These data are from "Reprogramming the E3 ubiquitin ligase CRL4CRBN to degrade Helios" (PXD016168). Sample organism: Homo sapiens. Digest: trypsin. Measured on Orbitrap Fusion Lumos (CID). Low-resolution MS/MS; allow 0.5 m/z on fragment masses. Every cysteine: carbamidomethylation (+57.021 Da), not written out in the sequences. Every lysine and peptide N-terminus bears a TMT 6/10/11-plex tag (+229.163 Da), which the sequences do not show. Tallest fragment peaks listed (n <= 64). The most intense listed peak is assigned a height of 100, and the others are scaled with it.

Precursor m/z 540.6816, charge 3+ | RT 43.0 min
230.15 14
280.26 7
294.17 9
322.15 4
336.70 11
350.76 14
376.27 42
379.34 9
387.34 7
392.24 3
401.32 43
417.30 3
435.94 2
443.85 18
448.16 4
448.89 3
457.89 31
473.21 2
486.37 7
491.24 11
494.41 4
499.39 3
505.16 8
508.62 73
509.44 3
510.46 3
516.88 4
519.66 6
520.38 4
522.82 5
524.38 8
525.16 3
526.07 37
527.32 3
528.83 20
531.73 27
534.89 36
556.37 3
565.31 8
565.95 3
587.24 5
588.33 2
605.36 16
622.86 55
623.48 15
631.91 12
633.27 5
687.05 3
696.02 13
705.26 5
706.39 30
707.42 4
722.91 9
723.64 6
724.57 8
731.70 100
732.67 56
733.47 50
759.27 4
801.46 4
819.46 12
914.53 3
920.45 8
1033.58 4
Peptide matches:
1. KITITNDK (prob. 99%)
Modified residues: only the fixed ones
Calculated mass: 1619.0226 Da
Error: +0.2 ppm
Matched intensity: 43%
Cleavages seen: 7 of 7
Specificity: one end was not made by the enzyme
Annotated peaks: 294.17 = b1^2; 350.76 = b2^2; 376.27 = y1; 401.32 = b3^2; 457.89 = b4^2; 491.24 = y2; 499.39 = b5-H2O^2; 508.62 = b5^2; 534.89 = precursor-H2O^3; 565.31 = b6^2; 605.36 = y3; 622.86 = b7^2; 706.39 = y4; 707.42 = y4 isotope; 819.46 = y5; 920.45 = y6; 1033.58 = y7